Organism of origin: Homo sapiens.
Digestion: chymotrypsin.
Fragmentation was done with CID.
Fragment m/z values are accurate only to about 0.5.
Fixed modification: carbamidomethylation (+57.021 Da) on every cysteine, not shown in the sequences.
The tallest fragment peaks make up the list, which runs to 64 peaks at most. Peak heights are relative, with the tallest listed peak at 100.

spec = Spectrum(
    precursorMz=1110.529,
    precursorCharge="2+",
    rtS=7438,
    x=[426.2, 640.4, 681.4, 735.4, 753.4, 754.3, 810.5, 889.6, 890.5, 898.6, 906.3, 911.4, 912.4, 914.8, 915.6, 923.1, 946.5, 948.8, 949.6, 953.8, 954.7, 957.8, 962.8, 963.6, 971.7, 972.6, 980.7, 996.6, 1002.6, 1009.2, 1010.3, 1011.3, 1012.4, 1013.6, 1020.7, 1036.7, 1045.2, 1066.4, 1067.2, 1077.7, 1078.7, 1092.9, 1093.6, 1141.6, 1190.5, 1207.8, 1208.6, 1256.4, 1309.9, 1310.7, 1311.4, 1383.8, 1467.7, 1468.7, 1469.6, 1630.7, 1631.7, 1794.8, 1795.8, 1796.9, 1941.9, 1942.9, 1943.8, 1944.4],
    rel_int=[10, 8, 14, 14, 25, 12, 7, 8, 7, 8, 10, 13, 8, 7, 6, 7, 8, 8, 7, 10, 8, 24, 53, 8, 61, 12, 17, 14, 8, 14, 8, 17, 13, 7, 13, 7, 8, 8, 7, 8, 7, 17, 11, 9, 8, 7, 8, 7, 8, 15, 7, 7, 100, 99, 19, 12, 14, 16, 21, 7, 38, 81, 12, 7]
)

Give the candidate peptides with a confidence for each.
IFLDTYPNDETTERVFPY [firm]

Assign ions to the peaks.
426.2 [y3], 681.4 [y5], 735.4 [b6-H2O], 753.4 [b6], 754.3 [b6 M+1], 810.5 [y6], 911.4 [y7], 912.4 [y7 M+1], 914.8 [y15-H2O²⁺], 946.5 [b8-H2O], 971.7 [b16²⁺ or y16-H2O²⁺], 980.7 [y16²⁺], 1012.4 [y8], 1013.6 [y8 M+1], 1141.6 [y9], 1190.5 [b10-H2O], 1208.6 [b10], 1256.4 [y10], 1467.7 [y12], 1468.7 [y12 M+1], 1630.7 [y13], 1631.7 [y13 M+1], 1794.8 [b15], 1795.8 [b15 M+1], 1941.9 [b16], 1942.9 [y16-NH3], 1943.8 [y16-NH3 M+1]